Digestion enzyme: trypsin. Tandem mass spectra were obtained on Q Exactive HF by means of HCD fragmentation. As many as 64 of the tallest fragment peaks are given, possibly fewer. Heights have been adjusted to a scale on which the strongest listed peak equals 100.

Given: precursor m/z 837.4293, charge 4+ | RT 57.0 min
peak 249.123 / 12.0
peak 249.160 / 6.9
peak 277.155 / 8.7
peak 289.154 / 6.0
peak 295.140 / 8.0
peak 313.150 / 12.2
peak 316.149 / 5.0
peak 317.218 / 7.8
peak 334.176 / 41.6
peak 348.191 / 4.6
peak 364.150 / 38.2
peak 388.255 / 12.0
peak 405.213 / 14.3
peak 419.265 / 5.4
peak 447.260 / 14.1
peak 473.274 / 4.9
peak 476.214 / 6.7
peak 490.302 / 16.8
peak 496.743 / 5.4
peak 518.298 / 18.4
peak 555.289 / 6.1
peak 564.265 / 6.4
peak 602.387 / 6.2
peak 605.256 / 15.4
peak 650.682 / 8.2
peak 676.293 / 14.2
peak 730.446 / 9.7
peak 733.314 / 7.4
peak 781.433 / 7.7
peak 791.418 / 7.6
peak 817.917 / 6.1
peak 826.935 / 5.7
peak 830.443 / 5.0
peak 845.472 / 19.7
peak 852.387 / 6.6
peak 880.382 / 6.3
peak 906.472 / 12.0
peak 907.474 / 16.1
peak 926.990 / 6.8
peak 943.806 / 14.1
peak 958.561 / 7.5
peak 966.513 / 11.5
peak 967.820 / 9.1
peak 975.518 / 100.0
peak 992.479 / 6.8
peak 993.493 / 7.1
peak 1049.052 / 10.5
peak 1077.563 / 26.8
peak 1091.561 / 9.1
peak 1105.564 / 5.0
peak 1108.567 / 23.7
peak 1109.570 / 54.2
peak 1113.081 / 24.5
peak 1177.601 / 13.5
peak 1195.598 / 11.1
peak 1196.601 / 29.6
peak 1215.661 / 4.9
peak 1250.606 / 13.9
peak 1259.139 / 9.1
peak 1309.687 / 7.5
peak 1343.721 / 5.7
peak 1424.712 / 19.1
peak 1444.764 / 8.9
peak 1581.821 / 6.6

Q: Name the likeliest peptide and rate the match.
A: GIYLAPSQYEAGFPSLAHTQEQIDQTIAVAK (99%)

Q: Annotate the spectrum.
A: 317.218 -> y3; 388.255 -> y4; 602.387 -> y6; 730.446 -> y7; 845.472 -> y8; 958.561 -> y9; 1215.661 -> y11; 1343.721 -> y12; 1444.764 -> y13; 1581.821 -> y14; 791.418 -> y14++; 826.935 -> y15++; 926.990 -> y17++; 975.518 -> y18++; 650.682 -> y18+++; 1049.052 -> y19++; 1077.563 -> y20++; 1113.081 -> y21++; 1177.601 -> y22++; 1259.139 -> y23++; 943.806 -> y26+++; 334.176 -> b3; 447.260 -> b4; 518.298 -> b5; 830.443 -> b8; 1250.606 -> b12; 966.513 -> y18-H2O++; 419.265 -> a4; 490.302 -> a5; 249.160 -> int IY-CO; 277.155 -> int IY; 295.140 -> int PSQ-H2O; 313.150 -> int PSQ; 348.191 -> int YLA; 364.150 -> int YEA; 476.214 -> int PSQY; 605.256 -> int PSQYE; 676.293 -> int PSQYEA

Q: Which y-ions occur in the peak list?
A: y3, y4, y6, y7, y8, y9, y11, y12, y13, y14, y15, y17, y18, y19, y20, y21, y22, y23 and y26.